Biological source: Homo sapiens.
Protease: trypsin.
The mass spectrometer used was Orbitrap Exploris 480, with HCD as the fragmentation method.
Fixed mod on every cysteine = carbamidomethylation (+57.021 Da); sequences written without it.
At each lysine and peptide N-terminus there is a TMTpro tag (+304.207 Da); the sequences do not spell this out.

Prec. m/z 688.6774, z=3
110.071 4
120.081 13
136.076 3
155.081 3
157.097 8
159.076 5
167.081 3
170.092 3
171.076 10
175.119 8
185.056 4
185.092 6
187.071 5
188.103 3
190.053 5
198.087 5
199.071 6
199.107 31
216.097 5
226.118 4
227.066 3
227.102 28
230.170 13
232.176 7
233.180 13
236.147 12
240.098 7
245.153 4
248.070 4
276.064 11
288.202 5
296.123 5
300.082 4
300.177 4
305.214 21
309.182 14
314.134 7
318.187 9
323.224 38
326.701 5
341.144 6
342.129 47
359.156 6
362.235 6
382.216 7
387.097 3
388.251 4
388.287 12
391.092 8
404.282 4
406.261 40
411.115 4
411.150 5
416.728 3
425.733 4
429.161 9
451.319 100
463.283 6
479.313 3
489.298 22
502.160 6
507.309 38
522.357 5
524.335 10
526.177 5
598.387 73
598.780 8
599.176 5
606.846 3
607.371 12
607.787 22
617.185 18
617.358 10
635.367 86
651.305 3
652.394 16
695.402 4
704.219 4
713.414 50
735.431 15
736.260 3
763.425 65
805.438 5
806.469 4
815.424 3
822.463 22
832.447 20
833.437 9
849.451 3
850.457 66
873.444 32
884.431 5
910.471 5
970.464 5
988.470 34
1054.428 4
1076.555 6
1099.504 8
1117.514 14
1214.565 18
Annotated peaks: {"120.08": "F immonium", "157.10": "int(SP-CO)", "167.08": "int(SP-H2O)", "185.09": "int(SP)", "188.10": "int(QS-CO)", "198.09": "int(QS-H2O)", "199.11": "int(PE-CO)", "216.10": "int(QS)", "227.10": "int(PE)", "248.07": "int(DC-CO)", "276.06": "int(DC)", "296.12": "int(SPE-H2O)", "305.21": "whole tag", "314.13": "int(SPE)", "342.13": "int(PED)", "391.09": "int(DCD)", "406.26": "b1", "429.16": "int(SPED)", "451.32": "y1", "479.31": "a2", "489.30": "b2-H2O", "502.16": "int(PEDC)", "507.31": "b2", "598.39": "y2", "598.78": "y7-H2O++", "607.37": "a3", "607.79": "y7++", "617.19": "int(PEDCD)", "617.36": "b3-H2O", "635.37": "b3", "651.31": "y8++", "695.40": "y3-H2O", "713.41": "y3", "735.43": "a4", "763.43": "b4", "822.46": "a5", "832.45": "b5-H2O", "833.44": "b5-NH3", "850.46": "b5", "873.44": "y4", "970.46": "y5-H2O", "988.47": "y5", "1076.56": "b7", "1099.50": "y6-H2O", "1117.51": "y6", "1214.57": "y7"}
Top candidate: TTQQSPEDCDFK, almost certain, 99%
Elemental formula: C75[13C]14H140N18[15N]4O31S | Theoretical neutral mass: 2063.0127 Da | Error: -1.1 ppm | Matched intensity: 75% | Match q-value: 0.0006 | Protein match: Cathelicidin antimicrobial peptide (CAMP, P49913) | Residues: 89-100 | Measured neutral mass: 2063.010 Da | Residues whose order the peaks leave open: none